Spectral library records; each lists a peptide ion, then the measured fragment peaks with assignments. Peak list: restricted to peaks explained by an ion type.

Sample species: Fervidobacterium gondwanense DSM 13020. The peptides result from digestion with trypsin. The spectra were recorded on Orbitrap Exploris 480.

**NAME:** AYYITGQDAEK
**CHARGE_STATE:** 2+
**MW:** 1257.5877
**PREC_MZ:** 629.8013
         m/e        Abund   assignment
     129.102          113       y1-H2O
     136.076         1000        Imm-Y
     207.113          550           a2
     235.107          305           b2
     398.168          173           b3
     462.228           94           y4
     647.300          245           y6
     748.347          451           y7
     861.433          297           y8
    1024.500          210           y9
END
Est. probability: 0.99

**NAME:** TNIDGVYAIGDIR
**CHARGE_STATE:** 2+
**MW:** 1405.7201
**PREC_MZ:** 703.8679
         m/e        Abund   assignment
     175.119          111           y1
     198.085          118       b2-H2O
     216.098         1000           b2
     286.138          114 IDG internal
     288.203          706           y2
     644.370          257           y6
     807.434          575           y7
     963.526          436           y9
    1078.546          678          y10
    1191.635          230          y11
END
Est. probability: 0.99

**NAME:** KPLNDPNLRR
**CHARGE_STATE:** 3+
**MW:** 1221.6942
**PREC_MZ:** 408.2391
         m/e        Abund   assignment
     175.120          152           y1
     328.203         1000         y5^2
     440.215          167 PLND internal
     442.739          159         y7^2
     499.285          205         y8^2
     547.806          373         y9^2
     655.402          170           y5
END
Est. probability: 0.99